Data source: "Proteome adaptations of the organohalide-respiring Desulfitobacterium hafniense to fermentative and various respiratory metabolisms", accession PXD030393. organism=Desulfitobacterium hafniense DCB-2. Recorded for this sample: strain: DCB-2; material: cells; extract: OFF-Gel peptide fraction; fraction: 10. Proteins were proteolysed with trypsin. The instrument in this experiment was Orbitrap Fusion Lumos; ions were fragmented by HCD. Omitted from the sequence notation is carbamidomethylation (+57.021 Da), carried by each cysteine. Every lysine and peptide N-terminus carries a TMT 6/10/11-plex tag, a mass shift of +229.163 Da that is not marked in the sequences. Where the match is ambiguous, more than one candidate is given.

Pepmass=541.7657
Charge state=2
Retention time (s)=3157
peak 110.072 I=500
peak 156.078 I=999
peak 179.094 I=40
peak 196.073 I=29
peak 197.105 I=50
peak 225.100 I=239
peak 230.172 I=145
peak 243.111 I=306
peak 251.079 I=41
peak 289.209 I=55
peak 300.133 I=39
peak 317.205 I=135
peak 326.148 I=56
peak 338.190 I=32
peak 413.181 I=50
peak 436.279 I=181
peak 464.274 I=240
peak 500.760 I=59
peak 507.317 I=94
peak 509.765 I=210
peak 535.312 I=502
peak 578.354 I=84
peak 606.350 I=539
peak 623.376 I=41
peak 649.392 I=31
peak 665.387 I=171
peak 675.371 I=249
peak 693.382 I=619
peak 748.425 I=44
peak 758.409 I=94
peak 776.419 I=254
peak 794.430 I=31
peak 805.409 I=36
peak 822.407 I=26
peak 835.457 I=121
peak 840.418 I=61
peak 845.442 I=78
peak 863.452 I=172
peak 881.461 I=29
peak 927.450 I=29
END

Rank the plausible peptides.
SFAASM[Oxidation]SH
Confidence: 0.99

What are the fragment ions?
imm H = 110.072, y1 = 156.078, y2-H2O = 225.100, tag ion = 230.172, y2 = 243.111, a1 = 289.209, b1 = 317.205, y3-CH4SO = 326.148, y4-CH4SO = 413.181, a2 = 436.279, b2 = 464.274, a3 = 507.317, p-CH4SO(2+) = 509.765, b3 = 535.312, a4 = 578.354, b4 = 606.350, a5 = 665.387, b5-H2O = 675.371, b5 = 693.382, b6-CH4SO = 776.419, b6-H2O = 822.407, b6 = 840.418, b7-CH4SO = 863.452, b7 = 927.450

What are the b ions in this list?
b1, b2, b3, b4, b5, b6 and b7.

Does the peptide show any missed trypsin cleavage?
No.